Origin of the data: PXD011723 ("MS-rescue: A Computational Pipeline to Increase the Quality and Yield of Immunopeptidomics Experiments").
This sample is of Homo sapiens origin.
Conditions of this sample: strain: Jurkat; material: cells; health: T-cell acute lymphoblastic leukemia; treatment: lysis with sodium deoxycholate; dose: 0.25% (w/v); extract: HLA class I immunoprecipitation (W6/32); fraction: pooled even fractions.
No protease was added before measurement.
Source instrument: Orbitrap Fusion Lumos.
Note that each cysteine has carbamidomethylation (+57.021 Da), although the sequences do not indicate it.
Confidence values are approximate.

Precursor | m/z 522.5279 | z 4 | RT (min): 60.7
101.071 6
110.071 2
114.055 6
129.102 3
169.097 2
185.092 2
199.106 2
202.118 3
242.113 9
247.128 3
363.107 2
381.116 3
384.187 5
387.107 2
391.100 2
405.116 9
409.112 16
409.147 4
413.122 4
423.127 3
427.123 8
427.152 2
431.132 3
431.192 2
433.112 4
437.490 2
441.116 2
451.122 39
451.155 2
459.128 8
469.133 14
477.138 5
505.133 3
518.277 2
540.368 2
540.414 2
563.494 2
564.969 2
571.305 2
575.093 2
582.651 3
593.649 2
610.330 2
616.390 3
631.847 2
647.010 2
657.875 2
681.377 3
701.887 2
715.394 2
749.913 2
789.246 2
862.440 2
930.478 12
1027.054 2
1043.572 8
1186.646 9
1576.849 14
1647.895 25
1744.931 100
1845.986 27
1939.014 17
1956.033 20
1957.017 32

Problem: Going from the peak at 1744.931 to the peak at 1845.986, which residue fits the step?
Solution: A residue mass of 101.048, that of threonine (T), matches the observed gap of 101.055.

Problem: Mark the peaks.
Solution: y2 +LD = 247.128, y3 +H = 384.187, y7 = 862.440, y10 +PKV = 1186.646, y11(2+) +K = 657.875, y12(2+) +D = 715.394, y13 +F = 1576.849, y14 +A = 1647.895, y15 +P = 1744.931, y16 +T = 1845.986, b1 +(ac)-A = 114.055, b2 +Q = 242.113, y17-H2O = 1956.033, y17-NH3 = 1957.017, prec-NH3(4+) = 518.277, int PA = 169.097, int TP = 199.106, int PAFD = 431.192, Imm-Q = 101.071, Imm-H = 110.071

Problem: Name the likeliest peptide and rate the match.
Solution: (ac)-AQTPAFDKPKVELHVHLD
Match probability: 99%

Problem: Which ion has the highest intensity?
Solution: You are looking at y15 at m/z 1744.931, which corresponds to the last 15 residues (PAFDKPKVELHVHLD), charge 1+.

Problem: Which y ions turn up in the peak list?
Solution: y2, y3, y7, y10, y11, y12, y13, y14, y15 and y16.